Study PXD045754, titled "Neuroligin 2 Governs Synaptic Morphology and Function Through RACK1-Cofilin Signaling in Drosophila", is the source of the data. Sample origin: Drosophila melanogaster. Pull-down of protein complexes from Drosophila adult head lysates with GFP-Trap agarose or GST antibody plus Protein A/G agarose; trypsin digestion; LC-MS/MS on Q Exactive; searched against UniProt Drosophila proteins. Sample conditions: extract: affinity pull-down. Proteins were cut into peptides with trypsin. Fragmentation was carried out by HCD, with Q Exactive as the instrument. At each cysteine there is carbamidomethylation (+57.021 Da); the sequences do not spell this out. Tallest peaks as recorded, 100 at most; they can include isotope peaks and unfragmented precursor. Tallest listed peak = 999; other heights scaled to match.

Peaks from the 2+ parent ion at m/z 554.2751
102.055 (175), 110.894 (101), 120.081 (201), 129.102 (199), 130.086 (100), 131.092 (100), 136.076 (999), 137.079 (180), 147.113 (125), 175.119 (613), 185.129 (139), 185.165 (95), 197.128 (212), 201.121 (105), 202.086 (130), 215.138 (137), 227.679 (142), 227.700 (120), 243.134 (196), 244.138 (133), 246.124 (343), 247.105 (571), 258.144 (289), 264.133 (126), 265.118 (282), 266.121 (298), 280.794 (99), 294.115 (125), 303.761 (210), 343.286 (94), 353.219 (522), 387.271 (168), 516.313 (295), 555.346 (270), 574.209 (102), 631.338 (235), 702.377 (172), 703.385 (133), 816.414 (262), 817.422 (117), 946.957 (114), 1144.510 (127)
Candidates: {"QYNADEIVR": 0.99}
Chemical formula: C47H74N14O17 | Theoretical neutral mass: 1106.5356 Da | Matched intensity: 38% | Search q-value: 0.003 | Protein: Paramyosin, short form (Prm, P35416) | Organism: Drosophila melanogaster | Observed mass: 1106.536 Da | Order not shown by the fragments: Q1-Y2, I7-V8
Peak assignments:
102.055  Imm-E
136.076  Imm-Y
137.079  Imm-Y isotope
175.119  y1
264.133  a2
387.271  y3
516.313  y4
631.338  y5
702.377  y6
703.385  y6 isotope
816.414  y7
817.422  y7 isotope